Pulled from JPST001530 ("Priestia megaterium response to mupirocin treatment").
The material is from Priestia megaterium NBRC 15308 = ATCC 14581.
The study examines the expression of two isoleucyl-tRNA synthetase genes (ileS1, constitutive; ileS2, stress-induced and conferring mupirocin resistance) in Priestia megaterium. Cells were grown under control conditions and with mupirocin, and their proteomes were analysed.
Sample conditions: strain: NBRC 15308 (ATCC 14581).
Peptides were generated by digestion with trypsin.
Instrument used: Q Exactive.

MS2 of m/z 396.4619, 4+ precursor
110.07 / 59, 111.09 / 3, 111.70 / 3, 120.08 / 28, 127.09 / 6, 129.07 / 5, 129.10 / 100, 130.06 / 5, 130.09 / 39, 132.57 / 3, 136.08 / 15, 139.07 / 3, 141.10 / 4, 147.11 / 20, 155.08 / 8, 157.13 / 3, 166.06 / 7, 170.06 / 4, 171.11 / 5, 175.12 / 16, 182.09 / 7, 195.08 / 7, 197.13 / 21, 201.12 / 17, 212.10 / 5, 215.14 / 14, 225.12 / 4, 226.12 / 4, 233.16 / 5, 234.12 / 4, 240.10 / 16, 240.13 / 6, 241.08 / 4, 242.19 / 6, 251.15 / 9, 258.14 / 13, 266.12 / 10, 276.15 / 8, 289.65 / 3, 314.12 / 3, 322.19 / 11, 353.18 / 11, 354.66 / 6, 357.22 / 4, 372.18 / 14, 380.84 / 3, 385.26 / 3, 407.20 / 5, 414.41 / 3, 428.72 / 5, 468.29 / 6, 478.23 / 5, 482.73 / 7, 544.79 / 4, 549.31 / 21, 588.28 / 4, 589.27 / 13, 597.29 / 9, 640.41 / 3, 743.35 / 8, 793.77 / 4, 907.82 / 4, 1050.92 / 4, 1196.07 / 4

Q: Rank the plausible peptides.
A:
  QELKDIIHQAMEK (confidence 99%)

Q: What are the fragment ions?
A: y1-H2O (129.10), imm(H) (110.07), y1-NH3 (130.09), y1 (147.11), b2-H2O (240.10), y6^2 (372.18), y5-NH3 (589.27), y2-H2O (258.14), b3-H2O (353.18), b5-NH3 (597.29), y2 (276.15), y6 (743.35), y3 (407.20), y4 (478.23), y7^2 (428.72), b9-NH3^2 (544.79), b2-NH3 (241.08), y5-H2O (588.28), int. LKD (357.22)

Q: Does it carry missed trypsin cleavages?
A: 1 missed, following K4.

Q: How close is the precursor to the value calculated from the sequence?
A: 0.0 ppm, based on a calculated m/z of 396.4619.